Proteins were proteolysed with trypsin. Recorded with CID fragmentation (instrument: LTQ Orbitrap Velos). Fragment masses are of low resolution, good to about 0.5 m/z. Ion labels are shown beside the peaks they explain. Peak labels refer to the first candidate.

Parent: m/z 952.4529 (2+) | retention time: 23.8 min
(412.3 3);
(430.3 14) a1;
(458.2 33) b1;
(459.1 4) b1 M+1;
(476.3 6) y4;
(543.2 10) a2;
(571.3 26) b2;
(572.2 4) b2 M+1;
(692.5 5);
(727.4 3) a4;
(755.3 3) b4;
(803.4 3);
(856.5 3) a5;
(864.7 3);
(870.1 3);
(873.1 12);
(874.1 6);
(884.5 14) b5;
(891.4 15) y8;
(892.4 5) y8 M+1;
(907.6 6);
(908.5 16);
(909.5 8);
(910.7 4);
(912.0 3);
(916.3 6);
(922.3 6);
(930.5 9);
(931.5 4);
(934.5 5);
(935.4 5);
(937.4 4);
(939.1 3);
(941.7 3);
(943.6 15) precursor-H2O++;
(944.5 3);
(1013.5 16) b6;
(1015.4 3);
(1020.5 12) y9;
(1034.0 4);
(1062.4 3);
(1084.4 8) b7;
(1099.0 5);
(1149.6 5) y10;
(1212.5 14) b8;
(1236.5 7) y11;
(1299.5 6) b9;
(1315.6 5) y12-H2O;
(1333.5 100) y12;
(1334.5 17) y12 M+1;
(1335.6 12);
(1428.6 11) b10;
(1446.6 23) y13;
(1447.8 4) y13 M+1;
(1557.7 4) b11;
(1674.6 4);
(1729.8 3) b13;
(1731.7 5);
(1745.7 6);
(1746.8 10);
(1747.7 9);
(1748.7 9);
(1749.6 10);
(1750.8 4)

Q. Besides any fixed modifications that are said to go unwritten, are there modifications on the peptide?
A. Yes. Reportable: a TMT 6/10/11-plex tag on the N-terminus and N-ethylmaleimide on C1.

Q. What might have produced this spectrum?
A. [TMT6plex]-C[Nethylmaleimide]LPSEEAQSEETAR (prob. 0.99)

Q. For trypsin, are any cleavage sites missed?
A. No missed cleavages.

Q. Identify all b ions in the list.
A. b1, b2, b4, b5, b6, b7, b8, b9, b10, b11 and b13.

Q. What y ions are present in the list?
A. y4, y8, y9, y10, y11, y12 and y13.